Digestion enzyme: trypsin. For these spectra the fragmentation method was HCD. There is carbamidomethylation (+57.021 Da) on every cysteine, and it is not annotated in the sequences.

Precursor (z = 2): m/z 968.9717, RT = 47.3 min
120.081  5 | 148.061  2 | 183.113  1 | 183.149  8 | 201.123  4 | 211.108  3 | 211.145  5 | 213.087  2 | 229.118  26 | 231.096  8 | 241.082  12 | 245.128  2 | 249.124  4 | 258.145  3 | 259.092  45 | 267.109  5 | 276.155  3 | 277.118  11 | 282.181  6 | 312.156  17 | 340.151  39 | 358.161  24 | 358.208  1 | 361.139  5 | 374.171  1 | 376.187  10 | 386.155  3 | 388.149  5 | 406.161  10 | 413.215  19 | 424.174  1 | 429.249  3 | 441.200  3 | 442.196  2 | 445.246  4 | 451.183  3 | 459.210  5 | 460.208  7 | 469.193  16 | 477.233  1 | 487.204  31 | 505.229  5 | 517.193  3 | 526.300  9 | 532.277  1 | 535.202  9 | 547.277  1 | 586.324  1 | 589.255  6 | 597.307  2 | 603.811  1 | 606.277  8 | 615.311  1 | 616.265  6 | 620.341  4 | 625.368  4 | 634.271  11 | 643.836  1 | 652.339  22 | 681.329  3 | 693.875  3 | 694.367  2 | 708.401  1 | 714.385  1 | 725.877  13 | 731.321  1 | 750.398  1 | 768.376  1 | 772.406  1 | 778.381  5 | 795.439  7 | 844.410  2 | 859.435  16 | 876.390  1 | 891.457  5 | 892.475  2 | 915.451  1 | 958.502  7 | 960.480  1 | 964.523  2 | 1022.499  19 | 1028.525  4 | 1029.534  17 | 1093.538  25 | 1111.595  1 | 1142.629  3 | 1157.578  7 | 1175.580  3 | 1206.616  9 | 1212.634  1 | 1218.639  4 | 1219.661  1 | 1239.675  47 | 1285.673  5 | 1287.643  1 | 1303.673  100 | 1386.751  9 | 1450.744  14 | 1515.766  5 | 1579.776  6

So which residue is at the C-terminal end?
Lysine, written K.

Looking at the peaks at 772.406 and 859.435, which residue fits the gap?
Difference 87.029, in line with serine (S) (residue mass 87.032).

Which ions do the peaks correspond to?
m/z 1303.673: y11
m/z 1239.675: y11-CH4SO
m/z 259.092: b2
m/z 340.151: b3-H2O
m/z 487.204: b4
m/z 229.118: int. EV
m/z 1093.538: y9
m/z 358.161: b3
m/z 652.339: y11^2
m/z 1022.499: y8
m/z 413.215: y3
m/z 1029.534: y9-CH4SO
m/z 859.435: y7
m/z 469.193: b4-H2O
m/z 1450.744: y12
m/z 725.877: y12^2
m/z 241.082: b2-H2O
m/z 277.118: int. EF
m/z 634.271: b5
m/z 376.187: int. VEF
m/z 1206.616: y10
m/z 526.300: y4
m/z 1386.751: y12-CH4SO
m/z 606.277: a5
m/z 183.149: int. PI-CO
m/z 231.096: a2
m/z 958.502: y8-CH4SO
m/z 795.439: y7-CH4SO
m/z 282.181: int. PIA
m/z 1579.776: y13
m/z 616.265: b5-H2O
m/z 505.229: int. EVEF
m/z 1285.673: y11-H2O
m/z 211.145: int. PI
m/z 120.081: immonium F
m/z 267.109: int. HE
m/z 459.210: a4
m/z 625.368: y5
m/z 201.123: int. EV-CO
m/z 620.341: y11-CH4SO^2
m/z 249.124: int. EF-CO
m/z 445.246: int. PIAY
m/z 276.155: y2
m/z 211.108: int. EV-H2O
m/z 1142.629: y10-CH4SO
m/z 258.145: y2-H2O
m/z 693.875: y12-CH4SO^2
m/z 429.249: int. FPIA
m/z 844.410: b7
m/z 245.128: int. FP
m/z 772.406: y6
m/z 915.451: b8
m/z 731.321: b6
m/z 643.836: y11-NH3^2
m/z 374.171: int. EFP
m/z 547.277: y9^2
m/z 603.811: y10^2
m/z 708.401: y6-CH4SO
m/z 532.277: int. PIAYS

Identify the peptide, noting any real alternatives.
* EEVEFPIAYSM(+15.99)VIHEK, 99%

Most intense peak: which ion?
m/z: 1303.673 | Ion: y11 | Description: the last 11 residues (PIAYSMVIHEK), charge 1+

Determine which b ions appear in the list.
b2, b3, b4, b5, b6, b7 and b8.

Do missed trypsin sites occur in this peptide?
None.

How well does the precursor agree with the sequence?
The m/z should be 968.9717 in theory, so the error is 0.0 ppm.